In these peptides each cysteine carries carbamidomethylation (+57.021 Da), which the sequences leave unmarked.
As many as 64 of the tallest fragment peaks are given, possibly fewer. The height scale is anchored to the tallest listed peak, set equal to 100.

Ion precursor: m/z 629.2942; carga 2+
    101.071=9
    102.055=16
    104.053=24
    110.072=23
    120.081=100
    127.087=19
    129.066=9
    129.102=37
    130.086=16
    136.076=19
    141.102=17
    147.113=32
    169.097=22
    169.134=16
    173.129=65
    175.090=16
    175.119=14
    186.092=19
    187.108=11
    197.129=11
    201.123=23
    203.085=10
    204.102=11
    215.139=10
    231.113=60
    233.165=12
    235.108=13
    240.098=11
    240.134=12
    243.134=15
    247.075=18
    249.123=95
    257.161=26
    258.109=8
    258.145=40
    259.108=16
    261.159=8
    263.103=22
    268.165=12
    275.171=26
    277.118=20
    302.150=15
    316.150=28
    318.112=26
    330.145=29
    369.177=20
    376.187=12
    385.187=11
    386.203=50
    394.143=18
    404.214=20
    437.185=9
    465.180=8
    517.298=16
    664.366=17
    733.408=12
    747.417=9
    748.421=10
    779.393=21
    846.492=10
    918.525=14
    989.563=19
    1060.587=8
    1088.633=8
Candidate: EFAMDFIEQK (almost certain)
Formula: C57H84N12O18S | Theoretical neutral mass: 1256.5747 Da | Precursor error: -0.7 ppm | Intensity explained: 50% | Cleavages seen: 7 of 9 | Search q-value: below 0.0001 | Observed mass: 1256.574 Da | Order taken from the database: E1-F2, A3-M4
Labelled peaks:
    101.071=9 imm Q
    102.055=16 a1
    104.053=24 imm M
    110.072=23 unknown
    120.081=100 imm F
    127.087=19 unknown
    129.066=9 unknown
    129.102=37 y1-H2O
    130.086=16 y1-NH3
    136.076=19 unknown
    141.102=17 unknown
    147.113=32 y1
    169.097=22 unknown
    169.134=16 unknown
    173.129=65 unknown
    175.090=16 unknown
    175.119=14 unknown
    186.092=19 unknown
    187.108=11 unknown
    197.129=11 unknown
    201.123=23 unknown
    203.085=10 unknown
    204.102=11 unknown
    215.139=10 unknown
    231.113=60 unknown
    233.165=12 unknown
    235.108=13 unknown
    240.098=11 unknown
    240.134=12 unknown
    243.134=15 unknown
    247.075=18 unknown
    249.123=95 a2
    257.161=26 y2-H2O
    258.109=8 unknown
    258.145=40 y2-NH3
    259.108=16 b2-H2O
    261.159=8 unknown
    263.103=22 unknown
    268.165=12 unknown
    275.171=26 y2
    277.118=20 b2
    302.150=15 unknown
    316.150=28 unknown
    318.112=26 int AMD
    330.145=29 b3-H2O
    369.177=20 unknown
    376.187=12 int DFI
    385.187=11 unknown
    386.203=50 y3-H2O
    394.143=18 int MDF
    404.214=20 y3
    437.185=9 unknown
    465.180=8 int FAMD
    517.298=16 y4
    664.366=17 y5
    733.408=12 unknown
    747.417=9 unknown
    748.421=10 unknown
    779.393=21 y6
    846.492=10 unknown
    918.525=14 unknown
    989.563=19 unknown
    1060.587=8 unknown
    1088.633=8 unknown

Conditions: Sample origin: Staphylococcus aureus. Recorded for this sample: strain: SA191REV (sequence type 239); material: cells; medium: LB. Proteolysis: trypsin. The mass spectrometer used for acquisition was Q Exactive HF.